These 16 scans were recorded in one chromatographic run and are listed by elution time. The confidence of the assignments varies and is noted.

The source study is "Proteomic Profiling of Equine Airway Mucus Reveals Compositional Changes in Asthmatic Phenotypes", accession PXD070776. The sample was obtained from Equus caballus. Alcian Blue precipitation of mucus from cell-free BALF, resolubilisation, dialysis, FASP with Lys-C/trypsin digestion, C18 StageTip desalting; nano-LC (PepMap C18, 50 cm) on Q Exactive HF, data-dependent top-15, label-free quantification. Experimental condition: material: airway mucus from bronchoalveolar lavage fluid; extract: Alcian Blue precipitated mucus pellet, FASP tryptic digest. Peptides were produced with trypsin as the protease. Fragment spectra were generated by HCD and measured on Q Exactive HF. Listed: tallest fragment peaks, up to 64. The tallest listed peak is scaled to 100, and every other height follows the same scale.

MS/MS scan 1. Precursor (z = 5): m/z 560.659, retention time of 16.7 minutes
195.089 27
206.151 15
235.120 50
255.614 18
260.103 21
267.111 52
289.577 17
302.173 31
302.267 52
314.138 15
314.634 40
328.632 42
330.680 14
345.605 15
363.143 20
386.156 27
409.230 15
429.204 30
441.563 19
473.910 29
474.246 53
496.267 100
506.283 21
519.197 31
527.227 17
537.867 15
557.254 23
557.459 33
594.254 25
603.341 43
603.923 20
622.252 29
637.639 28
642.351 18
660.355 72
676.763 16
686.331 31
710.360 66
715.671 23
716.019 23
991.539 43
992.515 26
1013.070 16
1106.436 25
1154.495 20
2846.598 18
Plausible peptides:
1) HEHN(deam)HSFSEHHPHGHPPHGPPPHR [98%]
Explained intensity: 65% | Measured neutral mass: 2798.259 Da
Interpreted peaks: y3 (409.23) | y4 (506.28) | y5 (603.34) | y5++ (302.17) | y6 (660.36) | y6++ (330.68) | y9 (991.54) | y9++ (496.27) | y12+++ (441.56) | y13++ (710.36) | y13+++ (473.91) | y18+++ (686.33) | b2 (267.11) | b4 (519.20) | b4++ (260.10) | b5++ (328.63) | b9 (1106.44) | b10++ (622.25) | b3-H2O (386.16) | b6-H2O++ (363.14) | precursor-NH3^5 (557.25) | int HG (195.09) | int HP (235.12) | int HPHG (429.20) | precursor-NH3^5 iso1 (557.46)

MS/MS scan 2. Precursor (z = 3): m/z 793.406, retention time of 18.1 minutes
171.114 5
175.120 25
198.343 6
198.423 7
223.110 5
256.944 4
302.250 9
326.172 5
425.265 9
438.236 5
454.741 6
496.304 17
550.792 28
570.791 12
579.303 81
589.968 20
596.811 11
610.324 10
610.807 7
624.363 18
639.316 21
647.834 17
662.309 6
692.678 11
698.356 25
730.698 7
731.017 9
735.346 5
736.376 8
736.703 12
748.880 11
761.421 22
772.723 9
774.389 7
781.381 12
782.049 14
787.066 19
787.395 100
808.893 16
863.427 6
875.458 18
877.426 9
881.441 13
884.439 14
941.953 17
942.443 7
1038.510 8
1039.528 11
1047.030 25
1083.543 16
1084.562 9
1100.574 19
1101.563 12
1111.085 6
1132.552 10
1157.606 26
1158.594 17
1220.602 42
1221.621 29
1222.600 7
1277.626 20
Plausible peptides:
1) IGNPLDRDTTHGPQNHQAHLR selected as M+1 [99%]
Explained intensity: 72% | Measured neutral mass: 2377.196 Da (M+1 peak)
Interpreted peaks: y1 (175.12) | y3 (425.27) | y4 (496.30) | y5 (624.36) | y6 (761.42) | y7 (875.46) | y7++ (438.24) | y9 (1100.57) | y9++ (550.79) | y10 (1157.61) | y10++ (579.30) | y11++ (647.83) | y12++ (698.36) | y13++ (748.88) | y15++ (884.44) | y16++ (941.95) | y18++ (1047.03) | y20++ (1132.55) | b2 (171.11) | b6 (610.32) | b8 (881.44) | b10 (1083.54) | b11 (1220.60) | b11++ (610.81) | b12 (1277.63) | b12++ (639.32) | b15++ (808.89) | b16++ (877.43) | y10-NH3++ (570.79) | y18-NH3++ (1038.51) | b8-H2O (863.43) | precursor-H2O+++ (787.07) | precursor-NH3+++ (787.40) | int PLD (326.17)

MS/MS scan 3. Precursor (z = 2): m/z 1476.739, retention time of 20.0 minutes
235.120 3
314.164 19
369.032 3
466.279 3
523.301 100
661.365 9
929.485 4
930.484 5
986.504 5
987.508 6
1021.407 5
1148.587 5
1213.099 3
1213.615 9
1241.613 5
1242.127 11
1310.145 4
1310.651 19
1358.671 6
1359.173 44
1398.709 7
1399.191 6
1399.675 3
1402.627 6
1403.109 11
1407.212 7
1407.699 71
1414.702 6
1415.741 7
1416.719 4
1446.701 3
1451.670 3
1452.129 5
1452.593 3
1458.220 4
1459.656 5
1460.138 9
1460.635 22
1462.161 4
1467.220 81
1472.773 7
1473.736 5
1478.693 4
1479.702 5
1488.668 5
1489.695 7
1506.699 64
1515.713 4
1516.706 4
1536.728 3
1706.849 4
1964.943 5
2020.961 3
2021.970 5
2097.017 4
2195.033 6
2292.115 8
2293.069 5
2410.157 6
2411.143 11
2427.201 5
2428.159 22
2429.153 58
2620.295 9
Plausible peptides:
1) HPPHGPPPLGPC(cam)PHGPPPHGPPPDGPPPR selected as M+3 [90%]
Explained intensity: 22% | Measured neutral mass: 2951.463 Da (M+3 peak)
Interpreted peaks: y4 (466.28) | y5 (523.30) | y9 (929.49) | y10 (986.50) | y14 (1414.70) | b2 (235.12) | b9 (930.48) | b10 (987.51) | b14 (1478.69) | b20 (2020.96) | b24 (2427.20) | b3-H2O (314.16) | b14 iso1 (1479.70) | b20 iso1 (2021.97)

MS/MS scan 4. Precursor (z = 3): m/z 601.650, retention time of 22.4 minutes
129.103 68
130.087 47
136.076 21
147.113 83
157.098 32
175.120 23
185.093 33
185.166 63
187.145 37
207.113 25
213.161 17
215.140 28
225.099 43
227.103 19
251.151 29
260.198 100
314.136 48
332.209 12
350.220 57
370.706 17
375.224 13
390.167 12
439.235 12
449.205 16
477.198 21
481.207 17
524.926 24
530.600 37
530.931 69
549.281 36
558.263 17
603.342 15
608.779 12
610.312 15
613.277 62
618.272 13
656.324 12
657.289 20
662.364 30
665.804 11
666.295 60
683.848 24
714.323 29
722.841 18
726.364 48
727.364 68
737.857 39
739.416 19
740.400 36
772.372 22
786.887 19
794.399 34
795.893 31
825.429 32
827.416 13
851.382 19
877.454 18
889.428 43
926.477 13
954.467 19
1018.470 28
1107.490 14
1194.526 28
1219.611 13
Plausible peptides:
1) VLHSFGEGVHHLDN(deam)LK [99%]
Explained intensity: 44% | Measured neutral mass: 1801.928 Da
Interpreted peaks: y1 (147.11) | y2 (260.20) | y3 (375.22) | y5 (603.34) | y6 (740.40) | y6++ (370.71) | y7 (877.45) | y7++ (439.24) | y11 (1219.61) | y11++ (610.31) | y12++ (683.85) | y13++ (727.36) | y14++ (795.89) | y14+++ (530.93) | b2 (213.16) | b3 (350.22) | b8 (827.42) | b9 (926.48) | b14++ (772.37) | y1-H2O (129.10) | y1-NH3 (130.09) | y14-H2O++ (786.89) | b3-H2O (332.21) | a2 (185.17) | int HLDN(deam) (481.21)

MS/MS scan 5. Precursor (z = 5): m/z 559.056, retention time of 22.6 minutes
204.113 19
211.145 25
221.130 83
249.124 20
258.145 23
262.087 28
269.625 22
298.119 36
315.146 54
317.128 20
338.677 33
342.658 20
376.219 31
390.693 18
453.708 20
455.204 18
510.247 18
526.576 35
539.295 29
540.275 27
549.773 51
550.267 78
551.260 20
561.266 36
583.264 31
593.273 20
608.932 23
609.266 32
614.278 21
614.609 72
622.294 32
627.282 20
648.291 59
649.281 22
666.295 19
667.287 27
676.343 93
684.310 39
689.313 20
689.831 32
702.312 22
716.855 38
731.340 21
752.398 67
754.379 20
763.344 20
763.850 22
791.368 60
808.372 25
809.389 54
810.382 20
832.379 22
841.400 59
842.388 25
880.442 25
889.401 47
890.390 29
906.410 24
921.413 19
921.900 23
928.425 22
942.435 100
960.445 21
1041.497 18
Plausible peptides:
1) WQQGTTFTC(cam)GVM(ox)HEALHN(deam)HYTQK [98%]
Explained intensity: 41% | Measured neutral mass: 2790.244 Da
Interpreted peaks: y3 (376.22) | y5 (676.34) | y5++ (338.68) | y6 (791.37) | y7 (928.43) | y8 (1041.50) | y11++ (689.83) | y12++ (763.34) | y14++ (841.40) | y14+++ (561.27) | y15++ (921.41) | y15+++ (614.61) | y16+++ (648.29) | b2 (315.15) | b6 (702.31) | y2-NH3 (258.15) | y14-CH4SO++ (809.39) | b2-NH3 (298.12) | b5-H2O (583.26) | b6-H2O (684.31) | b7-NH3 (832.38) | int C(cam)GV (317.13) | y12++ iso1 (763.85)

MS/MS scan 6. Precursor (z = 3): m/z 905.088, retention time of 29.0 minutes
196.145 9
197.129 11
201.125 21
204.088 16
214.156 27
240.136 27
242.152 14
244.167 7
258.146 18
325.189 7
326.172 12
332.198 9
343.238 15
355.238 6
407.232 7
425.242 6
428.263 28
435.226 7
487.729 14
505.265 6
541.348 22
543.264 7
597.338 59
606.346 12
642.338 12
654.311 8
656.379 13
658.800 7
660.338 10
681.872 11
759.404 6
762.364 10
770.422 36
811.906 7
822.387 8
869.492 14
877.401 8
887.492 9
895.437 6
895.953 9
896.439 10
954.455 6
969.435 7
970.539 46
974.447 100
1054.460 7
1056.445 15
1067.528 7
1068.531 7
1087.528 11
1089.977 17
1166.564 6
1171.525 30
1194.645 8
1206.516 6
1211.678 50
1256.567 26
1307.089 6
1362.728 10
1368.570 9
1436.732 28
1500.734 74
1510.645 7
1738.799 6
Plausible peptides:
1) DRVTGLYAQEC(cam)E(cam)FIPDEQQTEK [15%]
2) DRVTGLYAQE(cam)C(cam)EFIPDEQQTEK [15%]
3) anything else [70%]
Measured neutral mass: 2712.242 Da
Interpreted peaks under the best match: y4 (505.27) | y6 (762.36) | y7 (877.40) | y8 (974.45) | y8++ (487.73) | y9 (1087.53) | y2-H2O (258.15)

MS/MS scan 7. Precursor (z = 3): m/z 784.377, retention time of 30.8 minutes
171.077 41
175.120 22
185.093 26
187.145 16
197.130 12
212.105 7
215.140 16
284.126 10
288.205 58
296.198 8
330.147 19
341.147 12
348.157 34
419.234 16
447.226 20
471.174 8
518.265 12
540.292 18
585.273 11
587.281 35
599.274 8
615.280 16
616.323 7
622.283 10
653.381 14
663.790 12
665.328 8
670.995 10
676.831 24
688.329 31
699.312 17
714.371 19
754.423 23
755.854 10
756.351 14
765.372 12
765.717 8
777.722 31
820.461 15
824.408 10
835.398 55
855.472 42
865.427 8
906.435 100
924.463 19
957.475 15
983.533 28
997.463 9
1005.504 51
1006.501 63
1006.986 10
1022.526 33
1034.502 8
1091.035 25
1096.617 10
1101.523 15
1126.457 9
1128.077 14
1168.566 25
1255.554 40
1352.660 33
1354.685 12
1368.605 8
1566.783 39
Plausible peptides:
1) GP(ox)P(ox)GPP(ox)AYPDEELQTTLHDIR [70%]
2) anything else [30%]
Measured neutral mass: 2350.109 Da
Interpreted peaks: y1 (175.12) | y2 (288.21) | y4 (540.29) | y5 (653.38) | y6 (754.42) | y7 (855.47) | y8 (983.53) | y9 (1096.62) | y13 (1566.78) | y14++ (865.43) | y16++ (957.48) | y18++ (1034.50) | y19++ (1091.04) | y20+++ (765.37) | b2 (171.08) | b3 (284.13) | b4 (341.15) | b7 (622.28) | b13 (1368.61) | y7-H2O++ (419.23) | int P(ox)AY (348.16) | int PDEE (471.17) | int P(ox)GPP(ox)AY (615.28)

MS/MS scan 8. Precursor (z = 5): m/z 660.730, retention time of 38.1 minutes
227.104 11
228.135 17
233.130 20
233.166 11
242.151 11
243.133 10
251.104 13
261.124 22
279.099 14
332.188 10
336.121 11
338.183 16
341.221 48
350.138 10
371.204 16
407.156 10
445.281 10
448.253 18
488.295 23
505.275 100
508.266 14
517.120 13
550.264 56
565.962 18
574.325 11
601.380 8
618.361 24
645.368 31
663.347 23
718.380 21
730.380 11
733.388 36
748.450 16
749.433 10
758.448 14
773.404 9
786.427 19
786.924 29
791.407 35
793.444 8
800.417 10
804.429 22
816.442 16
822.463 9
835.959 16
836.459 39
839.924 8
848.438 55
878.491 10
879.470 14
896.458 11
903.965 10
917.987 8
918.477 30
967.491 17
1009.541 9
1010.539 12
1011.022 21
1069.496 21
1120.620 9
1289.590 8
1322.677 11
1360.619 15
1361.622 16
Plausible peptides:
1) HSLPDLQYDYGALEPYINAQIM(ox)QLHHSK selected as M+2 [99%]
Explained intensity: 42% | Measured neutral mass: 3298.614 Da (M+2 peak)
Interpreted peaks: y3 (371.20) | y4 (508.27) | y8++ (505.28) | y11 (1322.68) | y12++ (718.38) | y14++ (848.44) | y14+++ (565.96) | b3 (338.18) | b5 (550.26) | b6 (663.35) | b7 (791.41) | b9 (1069.50) | b11 (1289.59) | b12 (1360.62) | y14-CH4SO++ (816.44) | y14-NH3++ (839.92) | y15-H2O++ (903.97) | b7-H2O (773.40) | int GAL (242.15) | int DYG (336.12) | int QYD (407.16) | b12 iso1 (1361.62)

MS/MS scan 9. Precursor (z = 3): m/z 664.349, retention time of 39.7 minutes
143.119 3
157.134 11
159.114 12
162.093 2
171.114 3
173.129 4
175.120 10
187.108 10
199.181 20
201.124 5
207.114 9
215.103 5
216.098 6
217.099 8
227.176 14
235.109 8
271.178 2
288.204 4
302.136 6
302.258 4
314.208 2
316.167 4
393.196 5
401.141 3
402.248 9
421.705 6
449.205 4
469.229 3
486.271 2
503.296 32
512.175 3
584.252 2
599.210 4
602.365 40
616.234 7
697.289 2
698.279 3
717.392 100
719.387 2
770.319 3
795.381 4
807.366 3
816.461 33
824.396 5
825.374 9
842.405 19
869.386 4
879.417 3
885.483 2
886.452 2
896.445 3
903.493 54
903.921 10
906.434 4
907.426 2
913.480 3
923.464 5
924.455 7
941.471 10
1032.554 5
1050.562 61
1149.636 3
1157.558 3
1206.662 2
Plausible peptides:
1) ILSQN(deam)NNGVFSVDVTNLR [40%]
2) ILSQNN(deam)NGVFSVDVTNLR [25%]
3) ILSQNNN(deam)GVFSVDVTNLR [25%]
4) ILSQ(deam)NNNGVFSVDVTNLR [10%]
Measured neutral mass: 1990.025 Da
Interpreted peaks under the best match: y1 (175.12) | y2 (288.20) | y3 (402.25) | y4 (503.30) | y5 (602.37) | y6 (717.39) | y7 (816.46) | y8 (903.49) | y9 (1050.56) | y10 (1149.64) | y11 (1206.66) | b2 (227.18) | b3 (314.21) | b8 (842.41) | b9 (941.47) | y2-NH3 (271.18) | y4-NH3 (486.27) | y8-H2O (885.48) | y9-H2O (1032.55) | b8-H2O (824.40) | b8-NH3 (825.37) | b9-H2O (923.46) | b11-H2O (1157.56) | a2 (199.18) | a9 (913.48) | int SV-CO (159.11) | int LS-CO (173.13) | int SV (187.11) | int LS (201.12) | int FS-CO (207.11) | int VD (215.10) | int SQ (216.10) | int FS-H2O (217.10) | int FS (235.11) | int SVD (302.14) | int N(deam)NNG (401.14) | int FSVD (449.21)

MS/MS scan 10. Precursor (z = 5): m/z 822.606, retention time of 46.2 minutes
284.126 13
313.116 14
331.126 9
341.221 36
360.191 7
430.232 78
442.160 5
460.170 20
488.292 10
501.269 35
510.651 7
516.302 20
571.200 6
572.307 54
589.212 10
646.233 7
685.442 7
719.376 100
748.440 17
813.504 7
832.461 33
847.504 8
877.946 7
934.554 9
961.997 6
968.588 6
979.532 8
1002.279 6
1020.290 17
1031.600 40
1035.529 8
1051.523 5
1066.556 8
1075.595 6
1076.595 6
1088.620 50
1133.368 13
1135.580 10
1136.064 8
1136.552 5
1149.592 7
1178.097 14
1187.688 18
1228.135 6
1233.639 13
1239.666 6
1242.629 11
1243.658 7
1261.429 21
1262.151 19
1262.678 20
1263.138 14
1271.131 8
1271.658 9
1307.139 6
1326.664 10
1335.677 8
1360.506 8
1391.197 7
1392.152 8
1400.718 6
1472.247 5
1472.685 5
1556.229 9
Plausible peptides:
1) DSQEEGPVEAFPLHLDLTTN(deam)PHGETLDVSFLFAAPGEK [55%]
2) DSQEEGPVEAFPLHLDLTTNPHGETLDVSFLFAAPGEK selected as M+1 [35%]
Measured neutral mass: 4107.994 Da
Interpreted peaks under the best match: y4 (430.23) | y5 (501.27) | y6 (572.31) | y7 (719.38) | y7++ (360.19) | y8 (832.46) | y9 (979.53) | y10 (1066.56) | b3 (331.13) | b4 (460.17) | b5 (589.21) | b6 (646.23) | b27++ (1472.69) | b3-H2O (313.12) | b4-H2O (442.16) | b5-H2O (571.20) | int EGP (284.13)

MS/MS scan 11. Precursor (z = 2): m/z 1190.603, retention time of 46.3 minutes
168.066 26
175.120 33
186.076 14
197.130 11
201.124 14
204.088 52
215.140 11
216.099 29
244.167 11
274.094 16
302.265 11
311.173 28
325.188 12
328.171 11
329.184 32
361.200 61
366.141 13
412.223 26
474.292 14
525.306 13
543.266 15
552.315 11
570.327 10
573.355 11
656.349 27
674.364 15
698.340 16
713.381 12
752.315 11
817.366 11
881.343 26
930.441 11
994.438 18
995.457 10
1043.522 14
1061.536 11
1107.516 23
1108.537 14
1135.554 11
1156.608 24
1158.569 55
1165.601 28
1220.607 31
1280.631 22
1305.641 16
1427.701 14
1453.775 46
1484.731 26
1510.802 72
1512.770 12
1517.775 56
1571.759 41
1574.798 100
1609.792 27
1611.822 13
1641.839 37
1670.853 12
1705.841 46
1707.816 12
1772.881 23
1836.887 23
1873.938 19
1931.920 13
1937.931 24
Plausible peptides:
1) ISQLTMMGPTVLLIEM(ox)EDWR selected as M+1 [99%]
Explained intensity: 55% | Measured neutral mass: 2379.191 Da (M+1 peak)
Interpreted peaks: y1 (175.12) | y2 (361.20) | y5 (752.32) | y6 (881.34) | y7 (994.44) | y8 (1107.52) | y9 (1220.61) | y12 (1517.78) | y13 (1574.80) | y14 (1705.84) | y15 (1836.89) | y16 (1937.93) | b2 (201.12) | b3 (329.18) | b6 (674.36) | y7-CH4SO (930.44) | y8-CH4SO (1043.52) | y9-CH4SO (1156.61) | y12-CH4SO (1453.78) | y13-CH4SO (1510.80) | y14-CH4SO (1641.84) | y15-CH4SO (1772.88) | y16-CH4SO (1873.94) | b3-H2O (311.17) | b5-H2O (525.31) | b6-H2O (656.35)

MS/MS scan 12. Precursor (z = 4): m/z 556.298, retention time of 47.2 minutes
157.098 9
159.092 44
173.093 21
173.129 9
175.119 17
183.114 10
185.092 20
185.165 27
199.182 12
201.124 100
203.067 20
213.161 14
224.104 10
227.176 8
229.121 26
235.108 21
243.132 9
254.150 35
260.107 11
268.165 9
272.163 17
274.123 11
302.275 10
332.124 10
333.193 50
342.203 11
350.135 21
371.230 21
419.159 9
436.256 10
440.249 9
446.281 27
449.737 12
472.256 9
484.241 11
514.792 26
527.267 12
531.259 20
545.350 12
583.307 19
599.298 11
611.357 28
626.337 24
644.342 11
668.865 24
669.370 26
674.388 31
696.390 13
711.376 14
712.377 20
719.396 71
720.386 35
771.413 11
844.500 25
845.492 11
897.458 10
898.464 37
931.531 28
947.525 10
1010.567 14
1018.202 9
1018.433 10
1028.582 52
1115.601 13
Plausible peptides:
1) ATVVC(cam)LISDFSPSGLEVIWK selected as M+1 [99%]
Explained intensity: 42% | Measured neutral mass: 2221.163 Da (M+1 peak)
Interpreted peaks: y2 (333.19) | y3 (446.28) | y4 (545.35) | y5 (674.39) | y7 (844.50) | y8 (931.53) | y9 (1028.58) | y9++ (514.79) | y10 (1115.60) | b2 (173.09) | b3 (272.16) | b4 (371.23) | b5 (531.26) | b6 (644.34) | y9-H2O (1010.57) | b3-H2O (254.15) | b6-H2O (626.34) | int SDF-H2O (332.12) | int LEV (342.20) | int SDF (350.14) | int PSGLE (484.24) | int PSGLEV (583.31) | Imm-W (159.09)

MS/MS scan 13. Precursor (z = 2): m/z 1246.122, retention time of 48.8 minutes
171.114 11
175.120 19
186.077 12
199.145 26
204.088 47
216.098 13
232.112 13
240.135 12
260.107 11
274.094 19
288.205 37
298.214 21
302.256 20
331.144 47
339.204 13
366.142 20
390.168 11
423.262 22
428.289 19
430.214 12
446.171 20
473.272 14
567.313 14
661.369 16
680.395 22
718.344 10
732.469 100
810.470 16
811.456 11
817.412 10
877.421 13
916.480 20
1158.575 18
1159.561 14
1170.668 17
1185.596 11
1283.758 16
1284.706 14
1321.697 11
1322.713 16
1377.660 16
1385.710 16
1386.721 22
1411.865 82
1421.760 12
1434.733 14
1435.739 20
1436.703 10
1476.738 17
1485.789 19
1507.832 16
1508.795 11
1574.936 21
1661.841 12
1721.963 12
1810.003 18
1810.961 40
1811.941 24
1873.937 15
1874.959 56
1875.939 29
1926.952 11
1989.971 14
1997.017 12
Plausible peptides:
1) GIC(cam)VADPYEVTVM(ox)LDFFIDLR selected as M+2 [85%]
2) anything else [15%]
Explained intensity: 14% | Measured neutral mass: 2490.229 Da (M+2 peak)
Interpreted peaks: y1 (175.12) | y2 (288.21) | y9 (1185.60) | y11 (1385.71) | y15 (1873.94) | b2 (171.11) | b3 (331.14) | b4 (430.21) | y11 iso1 (1386.72)

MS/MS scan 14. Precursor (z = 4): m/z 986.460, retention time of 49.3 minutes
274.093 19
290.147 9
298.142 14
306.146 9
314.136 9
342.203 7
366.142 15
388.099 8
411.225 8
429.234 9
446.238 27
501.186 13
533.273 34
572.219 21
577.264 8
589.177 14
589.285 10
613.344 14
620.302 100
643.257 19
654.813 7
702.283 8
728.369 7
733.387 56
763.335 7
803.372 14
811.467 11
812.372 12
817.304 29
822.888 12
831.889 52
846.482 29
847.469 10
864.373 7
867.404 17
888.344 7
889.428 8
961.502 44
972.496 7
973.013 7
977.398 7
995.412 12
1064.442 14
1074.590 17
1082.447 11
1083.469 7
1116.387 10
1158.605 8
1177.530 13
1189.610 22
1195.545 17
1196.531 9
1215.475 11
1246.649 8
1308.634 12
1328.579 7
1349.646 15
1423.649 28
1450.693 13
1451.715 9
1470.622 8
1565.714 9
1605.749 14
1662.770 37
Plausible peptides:
1) YLGNEDATMSILDISMM(ox)TGFAPDTC(cam)DLDLLSSGVDR selected as M+3 [60%]
2) YLGNEDATMSILDISM(ox)MTGFAPDTC(cam)DLDLLSSGVDR selected as M+3 [40%]
Measured neutral mass: 3941.811 Da (M+3 peak)
Interpreted peaks under the best match: y2 (290.15) | y4 (446.24) | y5 (533.27) | y6 (620.30) | y7 (733.39) | y8 (846.48) | y9 (961.50) | y10 (1074.59) | y11 (1189.61) | y12 (1349.65) | y13 (1450.69) | y14 (1565.71) | y15 (1662.77) | y15++ (831.89) | y16++ (867.40) | b5 (577.26) | b7 (763.34) | b8 (864.37) | b9 (995.41) | b10 (1082.45) | b11 (1195.55) | b12 (1308.63) | b13 (1423.65) | y15-H2O++ (822.89) | b9-H2O (977.40) | b10-H2O (1064.44) | b11-H2O (1177.53) | b15-H2O (1605.75) | int TGF (306.15) | int PDT (314.14) | int ILD (342.20) | int SILD (429.23) | int PDTC(cam)DL (702.28)

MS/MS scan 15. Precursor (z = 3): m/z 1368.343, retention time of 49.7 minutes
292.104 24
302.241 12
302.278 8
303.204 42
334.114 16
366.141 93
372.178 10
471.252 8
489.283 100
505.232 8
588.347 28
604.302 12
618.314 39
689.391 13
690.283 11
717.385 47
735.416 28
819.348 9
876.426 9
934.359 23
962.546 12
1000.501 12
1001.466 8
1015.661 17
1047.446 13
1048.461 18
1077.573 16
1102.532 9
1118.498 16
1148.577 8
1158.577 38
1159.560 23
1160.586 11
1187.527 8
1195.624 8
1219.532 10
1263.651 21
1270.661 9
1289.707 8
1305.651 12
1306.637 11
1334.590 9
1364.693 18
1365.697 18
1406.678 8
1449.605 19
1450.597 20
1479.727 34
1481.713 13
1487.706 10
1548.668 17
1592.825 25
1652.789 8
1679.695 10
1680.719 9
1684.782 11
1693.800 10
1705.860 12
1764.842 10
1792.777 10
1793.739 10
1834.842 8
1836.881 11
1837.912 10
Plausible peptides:
1) FVIEEVPGEFMQEDLATDDVMLLDTWDQVFVWVGK selected as M+2 [90%]
Explained intensity: 43% | Measured neutral mass: 4102.007 Da (M+2 peak)
Interpreted peaks: y3 (303.20) | y4 (489.28) | y5 (588.35) | y6 (735.42) | y8 (962.55) | y9 (1077.57) | y10 (1263.65) | y11 (1364.69) | y12 (1479.73) | y13 (1592.83) | b5 (618.31) | b6 (717.39) | b9 (1000.50) | b12 (1406.68) | b16 (1834.84) | y20-H2O++ (1160.59) | a6 (689.39) | int IEE (372.18) | y11 iso1 (1365.70)

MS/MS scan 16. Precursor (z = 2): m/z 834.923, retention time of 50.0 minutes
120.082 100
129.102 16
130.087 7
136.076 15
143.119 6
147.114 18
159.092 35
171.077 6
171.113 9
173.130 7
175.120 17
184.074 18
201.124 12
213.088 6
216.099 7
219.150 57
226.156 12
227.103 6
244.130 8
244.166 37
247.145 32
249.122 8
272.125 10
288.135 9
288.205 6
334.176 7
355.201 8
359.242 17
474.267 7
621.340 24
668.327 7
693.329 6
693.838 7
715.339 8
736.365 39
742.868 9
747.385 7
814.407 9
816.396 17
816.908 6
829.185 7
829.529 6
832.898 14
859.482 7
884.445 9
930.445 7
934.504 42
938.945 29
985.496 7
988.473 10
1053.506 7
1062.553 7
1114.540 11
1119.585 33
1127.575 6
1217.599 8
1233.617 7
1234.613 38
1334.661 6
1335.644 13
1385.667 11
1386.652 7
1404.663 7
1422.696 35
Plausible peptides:
1) VFSTN(deam)GQVVDFDAIR [99%]
Explained intensity: 50% | Measured neutral mass: 1667.831 Da
Interpreted peaks: y1 (175.12) | y2 (288.21) | y3 (359.24) | y4 (474.27) | y5 (621.34) | y6 (736.37) | y8 (934.50) | y9 (1062.55) | y10 (1119.59) | y11 (1234.61) | y12++ (668.33) | y13 (1422.70) | b2 (247.15) | b3 (334.18) | b8-H2O (816.40) | a2 (219.15) | Imm-F (120.08)